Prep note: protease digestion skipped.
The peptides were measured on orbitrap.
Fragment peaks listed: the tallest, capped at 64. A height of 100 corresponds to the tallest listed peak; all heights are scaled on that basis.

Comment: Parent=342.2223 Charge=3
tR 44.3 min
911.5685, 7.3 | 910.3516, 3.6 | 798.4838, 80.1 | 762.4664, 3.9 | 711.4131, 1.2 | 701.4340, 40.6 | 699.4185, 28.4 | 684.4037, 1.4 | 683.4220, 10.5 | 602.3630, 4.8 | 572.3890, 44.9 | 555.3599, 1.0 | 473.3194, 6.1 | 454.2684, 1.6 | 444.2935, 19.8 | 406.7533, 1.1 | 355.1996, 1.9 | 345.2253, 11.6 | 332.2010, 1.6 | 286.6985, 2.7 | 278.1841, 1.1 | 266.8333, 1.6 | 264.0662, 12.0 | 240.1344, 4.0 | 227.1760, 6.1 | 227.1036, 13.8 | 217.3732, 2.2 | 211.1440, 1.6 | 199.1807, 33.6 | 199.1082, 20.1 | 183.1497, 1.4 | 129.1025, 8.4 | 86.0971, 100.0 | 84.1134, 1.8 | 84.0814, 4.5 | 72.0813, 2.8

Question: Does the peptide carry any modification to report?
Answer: No, none.

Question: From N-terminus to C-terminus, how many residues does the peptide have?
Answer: It has 9 residues.

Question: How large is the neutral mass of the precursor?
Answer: 1023.645 Da [(m/z − 1.00728) × 3].

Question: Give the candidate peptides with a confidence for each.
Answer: ILPEKVARV
Conf.: 99%

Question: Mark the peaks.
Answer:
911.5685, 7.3 y8 | 910.3516, 3.6 ? | 798.4838, 80.1 y7 | 762.4664, 3.9 ? | 711.4131, 1.2 ? | 701.4340, 40.6 y6 | 699.4185, 28.4 ? | 684.4037, 1.4 y6-NH3 | 683.4220, 10.5 y6-H2O | 602.3630, 4.8 ? | 572.3890, 44.9 y5 | 555.3599, 1.0 y5-NH3 | 473.3194, 6.1 ? | 454.2684, 1.6 int. PEKV | 444.2935, 19.8 y4 | 406.7533, 1.1 ? | 355.1996, 1.9 int. PEK | 345.2253, 11.6 y3 | 332.2010, 1.6 ? | 286.6985, 2.7 y5^2 | 278.1841, 1.1 y5-NH3^2 | 266.8333, 1.6 y7^3 | 264.0662, 12.0 ? | 240.1344, 4.0 ? | 227.1760, 6.1 b2 | 227.1036, 13.8 int. PE | 217.3732, 2.2 ? | 211.1440, 1.6 int. LP | 199.1807, 33.6 a2 | 199.1082, 20.1 int. PE-CO | 183.1497, 1.4 int. LP-CO | 129.1025, 8.4 ? | 86.0971, 100.0 immonium L/I | 84.1134, 1.8 ? | 84.0814, 4.5 immonium K-NH3 | 72.0813, 2.8 immonium V